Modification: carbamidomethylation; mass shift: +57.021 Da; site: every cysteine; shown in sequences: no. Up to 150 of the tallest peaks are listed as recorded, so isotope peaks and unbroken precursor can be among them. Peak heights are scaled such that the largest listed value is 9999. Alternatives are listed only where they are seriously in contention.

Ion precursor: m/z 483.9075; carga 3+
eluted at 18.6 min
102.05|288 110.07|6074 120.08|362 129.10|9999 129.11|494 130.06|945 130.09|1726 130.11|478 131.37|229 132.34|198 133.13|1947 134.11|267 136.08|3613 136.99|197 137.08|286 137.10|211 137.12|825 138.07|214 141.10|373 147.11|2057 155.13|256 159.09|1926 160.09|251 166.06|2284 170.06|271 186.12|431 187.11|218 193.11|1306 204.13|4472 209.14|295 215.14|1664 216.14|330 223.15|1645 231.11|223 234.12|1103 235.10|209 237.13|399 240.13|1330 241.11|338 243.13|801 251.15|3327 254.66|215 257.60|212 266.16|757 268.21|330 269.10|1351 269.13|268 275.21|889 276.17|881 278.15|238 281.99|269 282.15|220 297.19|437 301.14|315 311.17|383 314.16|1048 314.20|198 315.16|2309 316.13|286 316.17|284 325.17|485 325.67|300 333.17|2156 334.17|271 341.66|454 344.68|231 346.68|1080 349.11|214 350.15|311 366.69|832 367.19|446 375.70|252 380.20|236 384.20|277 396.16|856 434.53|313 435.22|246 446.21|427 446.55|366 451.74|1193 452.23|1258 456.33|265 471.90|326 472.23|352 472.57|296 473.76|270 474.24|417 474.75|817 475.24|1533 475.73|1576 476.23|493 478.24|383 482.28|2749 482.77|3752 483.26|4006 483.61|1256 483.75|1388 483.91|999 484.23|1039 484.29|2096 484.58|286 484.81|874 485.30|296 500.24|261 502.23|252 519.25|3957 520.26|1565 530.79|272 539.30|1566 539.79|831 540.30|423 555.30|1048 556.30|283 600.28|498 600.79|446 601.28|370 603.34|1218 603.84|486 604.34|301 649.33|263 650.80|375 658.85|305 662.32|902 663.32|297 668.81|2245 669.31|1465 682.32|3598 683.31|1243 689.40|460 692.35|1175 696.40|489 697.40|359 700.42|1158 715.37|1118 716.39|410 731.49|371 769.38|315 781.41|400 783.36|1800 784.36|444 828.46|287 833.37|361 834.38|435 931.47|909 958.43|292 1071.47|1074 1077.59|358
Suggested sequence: IHKNSSTYWEGK
Chance of being right: 0.99
Calculated mass: 1448.7048 Da; Precursor error: -2.9 ppm; Intensity explained: 47%; Cleavages seen: 9 of 11; Residues the ladder does not order: N4-S6
Interpreted peaks: immonium E at 102.05, immonium H at 110.07, y1-H2O at 129.10, y1-NH3 at 130.09, immonium Y at 136.08, immonium Y isotope at 137.08, y1 at 147.11, immonium W at 159.09, immonium W isotope at 160.09, y2-H2O at 186.12, y2-NH3 at 187.11, y2 at 204.13, a2 at 223.15, b2 at 251.15, int HK at 266.16, b5-NH3^2 at 282.15, y3-H2O at 315.16, int WE at 316.13, y3-H2O isotope at 316.17, b6-H2O^2 at 325.17, b6-H2O^2 isotope at 325.67, y3 at 333.17, y3 isotope at 334.17, y5^2 at 341.66, int YW at 350.15, b7-H2O^2 at 375.70, int HKN at 380.20, y11^3 at 446.21, y11^3 isotope at 446.55, p-NH3^3 at 478.24, p^3 at 483.91, y4-NH3 at 502.23, y4 at 519.25, y4 isotope at 520.26, y10^2 at 600.28, b6-H2O at 649.33, y11^2 at 668.81, y11^2 isotope at 669.31, y5 at 682.32, y5 isotope at 683.31, y6 at 783.36, y6 isotope at 784.36, y9 at 1071.47

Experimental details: Species of origin: Homo sapiens. The sample: extract: whole proteome; method: triplex SILAC (light/medium/heavy), basic reversed-phase fractionation, Q Exactive; silac mix: light lenalidomide 1 uM, medium lenalidomide 10 uM, heavy DMSO; fraction: 22. Enzyme used for proteolysis: trypsin. The experiment used HCD for fragmentation.